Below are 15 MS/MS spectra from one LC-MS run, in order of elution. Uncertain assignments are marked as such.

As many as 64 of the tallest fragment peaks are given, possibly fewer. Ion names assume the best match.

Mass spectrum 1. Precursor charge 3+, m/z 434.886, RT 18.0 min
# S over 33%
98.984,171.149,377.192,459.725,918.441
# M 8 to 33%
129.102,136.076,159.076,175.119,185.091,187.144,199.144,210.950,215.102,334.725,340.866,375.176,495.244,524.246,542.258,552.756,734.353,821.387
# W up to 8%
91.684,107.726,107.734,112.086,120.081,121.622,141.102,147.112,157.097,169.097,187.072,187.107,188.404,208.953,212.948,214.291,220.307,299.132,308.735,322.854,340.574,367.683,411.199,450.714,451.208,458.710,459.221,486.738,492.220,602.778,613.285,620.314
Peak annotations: 175.119 y(1)+ +R, 377.192 y(2)+ +W(ox), 492.220 y(3)+ +D, 620.314 y(4)+ +K, 734.353 y(5)+ +N, 367.683 y(5)++, 821.387 y(6)+ +S, 411.199 y(6)++, 918.441 y(7)+ +P, 459.725 y(7)++, 495.244 y(8)++ +A, 552.756 y(9)++ +D, 199.144 b(2)+ +VV, 450.714 y(7)-H2O++, 451.208 y(7)-NH3++, 171.149 a(2)+, 141.102 int. AP-CO, 157.097 int. PS-CO, 159.076 int. DA-CO, 169.097 int. AP, 185.091 int. PS, 187.072 int. DA, 187.107 int. VD-CO, 215.102 int. VD, 299.132 int. PSN, 542.258 int. PSNKD, 112.086 imm R-NH3
Possible sequences:
  VVDAPSNKDW(ox)R, 90%
Modified residues: oxidation on W10
Cleavages seen: 9 of 10
Measured neutral mass: 1301.636 Da

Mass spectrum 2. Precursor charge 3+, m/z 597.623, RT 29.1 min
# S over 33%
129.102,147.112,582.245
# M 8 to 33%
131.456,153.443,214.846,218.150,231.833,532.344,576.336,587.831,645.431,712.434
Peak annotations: 147.112 y(1)+ +K, 218.150 y(2)+ +A, 576.336 y(6)+, 582.245 b(5)+, 129.102 y(1)-H2O+
Possible sequences:
  SEEHVFATENASASIAK, 90%
Modified residues: none
Cleavages seen: 4 of 16
Measured neutral mass: 1789.847 Da

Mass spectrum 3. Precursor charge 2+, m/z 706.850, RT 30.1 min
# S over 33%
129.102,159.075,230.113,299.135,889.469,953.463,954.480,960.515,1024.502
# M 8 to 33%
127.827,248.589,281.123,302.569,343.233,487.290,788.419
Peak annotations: 343.233 y(3)+ +PVK, 487.290 y(5)+ +SG, 953.463 y(9)+, 1024.502 y(10)+ +A, 159.075 b(2)+ +TG, 230.113 b(3)+ +A, 129.102 y(1)-H2O+, 889.469 y(9)-CH4SO+, 960.515 y(10)-CH4SO+, 299.135 b(4)-H2O+
Possible sequences:
  TGASAATFAM(ox)SGPVK with an M+1 precursor, 90%
Modified residues: oxidation on M10
Cleavages seen: 6 of 14
Measured neutral mass: 1411.685 Da (M+1 peak)

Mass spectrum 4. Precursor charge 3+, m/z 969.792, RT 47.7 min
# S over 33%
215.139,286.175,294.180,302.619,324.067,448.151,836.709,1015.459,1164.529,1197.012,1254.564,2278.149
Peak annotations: 294.180 y(2)+ +FK, 1015.459 y(9)+, 215.139 b(2)+ +TI, 286.175 b(3)+ +A
Possible sequences:
  TIAIDGGEEKKAM(ox)C(cam)EQLGSEAYVDFK with an M+2 precursor, 55%
Measured neutral mass: 2906.354 Da (M+2 peak)

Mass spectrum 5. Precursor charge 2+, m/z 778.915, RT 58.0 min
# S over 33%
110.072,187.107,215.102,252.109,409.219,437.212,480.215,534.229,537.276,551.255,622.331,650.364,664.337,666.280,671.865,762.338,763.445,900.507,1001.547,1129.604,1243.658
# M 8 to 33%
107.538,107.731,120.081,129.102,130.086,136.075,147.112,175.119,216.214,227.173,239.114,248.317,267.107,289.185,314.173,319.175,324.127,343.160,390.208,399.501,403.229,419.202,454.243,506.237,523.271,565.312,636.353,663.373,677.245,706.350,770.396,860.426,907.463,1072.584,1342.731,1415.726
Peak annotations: 175.119 y(1)+ +R, 319.175 y(3)+ +SG, 390.208 y(4)+ +A, 537.276 y(5)+ +F, 650.364 y(6)+ +L, 763.445 y(7)+ +I, 900.507 y(8)+ +H, 1001.547 y(9)+ +T, 1072.584 y(10)+ +A, 1129.604 y(11)+ +G, 565.312 y(11)++, 1243.658 y(12)+ +N, 622.331 y(12)++, 1342.731 y(13)+ +V, 671.865 y(13)++, 215.102 b(2)+ +E(me)A, 314.173 b(3)+ +V, 907.463 b(9)+, 454.243 b(9)++, 187.107 a(2)+, 770.396 precursor-NH3++, 227.173 int. IL, 239.114 int. TH, 110.072 imm H, 120.081 imm F
Possible sequences:
  E(me)AVNGATHILFASGR, 90%
Modified residues: methylation on E1
Cleavages seen: 12 of 14
Measured neutral mass: 1555.815 Da

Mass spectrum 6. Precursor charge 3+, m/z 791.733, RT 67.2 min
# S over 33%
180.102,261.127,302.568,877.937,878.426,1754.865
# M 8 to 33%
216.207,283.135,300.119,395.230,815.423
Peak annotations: 395.230 y(3)+ +FTK, 1754.865 y(15)+, 877.937 y(15)++, 261.127 b(2)+ +IM(ox), 300.119 int. PSD
Possible sequences:
  IM(ox)VSGLPSDVNEANIKEYFTK with an M+2 precursor, 60%
Measured neutral mass: 2372.177 Da (M+2 peak)

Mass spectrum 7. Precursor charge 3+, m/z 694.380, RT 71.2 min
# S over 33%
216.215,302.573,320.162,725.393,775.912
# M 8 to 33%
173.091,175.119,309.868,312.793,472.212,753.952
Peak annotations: 725.393 y(13)++, 775.912 y(14)++ +T, 173.091 b(2)+ +TA, 320.162 b(3)+ +F
Possible sequences:
  TAFLPTPLTSSFRPFQAAK with an M+1 precursor, 60%
Measured neutral mass: 2080.118 Da (M+1 peak)

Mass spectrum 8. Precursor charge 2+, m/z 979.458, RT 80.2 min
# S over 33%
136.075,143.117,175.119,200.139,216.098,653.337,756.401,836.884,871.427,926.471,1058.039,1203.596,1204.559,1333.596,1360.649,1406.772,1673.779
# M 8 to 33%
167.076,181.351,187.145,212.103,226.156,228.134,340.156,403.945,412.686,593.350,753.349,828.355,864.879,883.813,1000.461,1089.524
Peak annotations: 175.119 y(1)+ +R, 756.401 y(6)+, 871.427 y(7)+ +D, 1000.461 y(8)+ +E, 1204.559 y(10)+ +GF, 1333.596 y(11)+ +E, 836.884 y(14)++ +PNQ, 753.349 b(7)+, 828.355 y(14)-NH3++, 143.117 a(2)+, 200.139 int. LN-CO, 212.103 int. NP, 228.134 int. LN, 136.075 imm Y
Possible sequences:
  GLNPNQEGFEDYLSAFR with an M+1 precursor, 99%
Modified residues: none
Cleavages seen: 7 of 16
Measured neutral mass: 1956.901 Da (M+1 peak)

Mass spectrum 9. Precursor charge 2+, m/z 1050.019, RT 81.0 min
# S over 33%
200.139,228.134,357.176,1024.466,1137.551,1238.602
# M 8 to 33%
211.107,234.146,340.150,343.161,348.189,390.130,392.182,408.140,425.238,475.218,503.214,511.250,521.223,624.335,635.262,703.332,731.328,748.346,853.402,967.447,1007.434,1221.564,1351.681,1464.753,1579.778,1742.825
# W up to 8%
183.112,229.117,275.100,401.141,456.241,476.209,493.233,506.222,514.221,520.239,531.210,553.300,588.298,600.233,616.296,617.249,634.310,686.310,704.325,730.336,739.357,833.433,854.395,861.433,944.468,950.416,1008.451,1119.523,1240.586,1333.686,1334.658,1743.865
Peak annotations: no assignments
Possible sequences: unknown
Measured neutral mass: 2098.023 Da

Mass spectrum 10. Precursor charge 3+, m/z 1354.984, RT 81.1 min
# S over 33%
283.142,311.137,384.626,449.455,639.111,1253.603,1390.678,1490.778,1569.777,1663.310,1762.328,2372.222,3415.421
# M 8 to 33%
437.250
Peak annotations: 437.250 y(3)+ +YVR, 1390.678 y(13)+, 1569.777 y(32)++, 311.137 b(2)+ +YF, 283.142 a(2)+
Possible sequences:
  YFIDPTSVSASEMEAGVISGLSSPASSPGVGAEEEGKYVR with an M+2 precursor, 60%
Measured neutral mass: 4061.930 Da (M+2 peak)

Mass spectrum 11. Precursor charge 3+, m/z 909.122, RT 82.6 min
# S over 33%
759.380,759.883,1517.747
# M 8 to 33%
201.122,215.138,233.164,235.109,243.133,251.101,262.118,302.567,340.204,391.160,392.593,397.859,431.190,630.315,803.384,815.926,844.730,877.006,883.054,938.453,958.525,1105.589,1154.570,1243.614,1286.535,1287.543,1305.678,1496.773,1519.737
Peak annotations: 958.525 y(8)+, 1105.589 y(9)+ +F, 1305.678 y(11)+ +AE, 1517.747 y(13)+ +PD, 759.380 y(13)++, 815.926 y(14)++ +I, 243.133 b(2)+ +IE, 215.138 a(2)+, 391.160 int. FQD, 759.883 y(13)++ isotope
Possible sequences:
  IESNFQDFIIPDAEFEALNKLDR with an M+1 precursor, 85%
Modified residues: none
Cleavages seen: 6 of 22
Measured neutral mass: 2724.344 Da (M+1 peak)

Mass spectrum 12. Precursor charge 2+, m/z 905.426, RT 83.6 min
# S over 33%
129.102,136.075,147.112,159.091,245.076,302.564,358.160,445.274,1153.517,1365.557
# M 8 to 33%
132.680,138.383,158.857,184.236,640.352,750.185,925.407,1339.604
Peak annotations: 147.112 y(1)+ +K, 445.274 y(4)+ +QAV, 925.407 y(8)+, 1153.517 y(10)+ +EV, 1339.604 y(11)+ +W, 245.076 b(2)+ +DE, 358.160 b(3)+ +L, 1365.557 b(11)+, 129.102 y(1)-H2O+, 159.091 imm W
Possible sequences:
  DELLWEVDDLDQAVK with a sodium ion in place of a proton (+21.982 Da); the site is not settled, 90%
Measured neutral mass: 1808.837 Da

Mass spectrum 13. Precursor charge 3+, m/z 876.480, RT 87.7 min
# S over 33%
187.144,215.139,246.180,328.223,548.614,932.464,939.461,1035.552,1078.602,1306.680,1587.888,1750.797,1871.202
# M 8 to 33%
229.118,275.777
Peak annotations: 246.180 y(2)+ +VK, 1078.602 y(10)+, 215.139 b(2)+ +TI, 328.223 b(3)+ +L, 1587.888 y(15)-H2O+, 187.144 a(2)+
Possible sequences:
  TILYNSSGPSPALFVGTTAFELIVK with an M+2 precursor, 60%
Measured neutral mass: 2626.418 Da (M+2 peak)

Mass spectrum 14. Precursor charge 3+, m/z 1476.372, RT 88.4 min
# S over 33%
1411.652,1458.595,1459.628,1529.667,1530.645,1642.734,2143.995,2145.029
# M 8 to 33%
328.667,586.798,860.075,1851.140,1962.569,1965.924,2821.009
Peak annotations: 1529.667 y(13)+, 1642.734 y(14)+ +L, 2143.995 y(18)+, 1411.652 b(12)+
Possible sequences:
  TLEENDAM(ox)KYSIVVAATASEAAPLQYLAPFTGC(cam)AMGEWFR with an M+2 precursor, 60%
Measured neutral mass: 4426.094 Da (M+2 peak)

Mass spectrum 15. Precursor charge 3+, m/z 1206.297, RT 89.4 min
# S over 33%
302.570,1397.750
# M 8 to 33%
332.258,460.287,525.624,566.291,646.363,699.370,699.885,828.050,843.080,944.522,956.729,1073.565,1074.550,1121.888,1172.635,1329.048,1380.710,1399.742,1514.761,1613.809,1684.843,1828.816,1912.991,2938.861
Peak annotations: 460.287 y(4)+, 646.363 y(5)+ +W, 944.522 y(8)+ +GQL, 1073.565 y(9)+ +E, 1172.635 y(10)+ +V, 1397.750 y(12)+ +PQ, 699.370 y(12)++, 1380.710 y(12)-NH3+, 1684.843 y(33)-H2O++
Possible sequences:
  KTQDAILAAVTGAM(ox)ELATSGASDPQVEGQLWTAIR with an M+1 precursor, 60%
Measured neutral mass: 3615.869 Da (M+1 peak)

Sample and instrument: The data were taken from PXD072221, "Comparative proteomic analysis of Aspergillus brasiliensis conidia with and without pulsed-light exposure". The sample analysed here came from Aspergillus brasiliensis CBS 101740. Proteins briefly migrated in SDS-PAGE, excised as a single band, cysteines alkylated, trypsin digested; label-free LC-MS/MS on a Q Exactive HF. Sample conditions: strain: CBS 101740; material: conidia; treatment: pulsed light; dose: 1.24 J/cm2. Digestion of the proteins employed trypsin. The peptides were measured on Q Exactive HF.